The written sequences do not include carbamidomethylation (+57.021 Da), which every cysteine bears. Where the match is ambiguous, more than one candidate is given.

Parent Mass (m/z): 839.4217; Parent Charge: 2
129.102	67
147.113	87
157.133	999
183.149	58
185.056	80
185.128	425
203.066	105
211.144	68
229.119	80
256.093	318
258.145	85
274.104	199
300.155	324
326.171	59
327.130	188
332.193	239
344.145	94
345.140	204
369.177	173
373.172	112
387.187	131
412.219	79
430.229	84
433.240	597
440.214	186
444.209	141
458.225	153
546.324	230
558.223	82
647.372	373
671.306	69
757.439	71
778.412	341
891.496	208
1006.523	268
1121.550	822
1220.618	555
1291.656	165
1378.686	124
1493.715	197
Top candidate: AIDSAVDDLMTITGQK (99%)
Modified residues: none | Chemical formula: C70H120N18O27S | Share of listed intensity explained: 88% | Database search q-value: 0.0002 | Taxon: Dehalobacter restrictus | Neutral mass: 1676.829 Da | Residues the ladder does not order: A1-I2, G14-Q15
Identified fragments: 129.102 y1-H2O | 147.113 y1 | 157.133 a2 | 185.056 int(DS-H2O) | 185.128 b2 | 203.066 int(DS) | 229.119 int(ID) | 256.093 int(DSA-H2O) | 258.145 y2-NH3 | 274.104 int(DSA) | 300.155 b3 | 332.193 y3 | 344.145 int(DDL) | 369.177 b4-H2O | 373.172 int(DSAV) | 387.187 b4 | 430.229 a5 | 433.240 y4 | 440.214 b5-H2O | 458.225 b5 | 546.324 y5 | 647.372 y6 | 778.412 y7 | 891.496 y8 | 1006.523 y9 | 1121.550 y10 | 1220.618 y11 | 1291.656 y12 | 1378.686 y13 | 1493.715 y14

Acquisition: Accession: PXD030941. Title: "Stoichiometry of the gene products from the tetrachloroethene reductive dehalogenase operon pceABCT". Sample origin: Dehalobacter restrictus. Protease used: trypsin. Mass spectrometer Orbitrap Exploris 480, fragmentation HCD.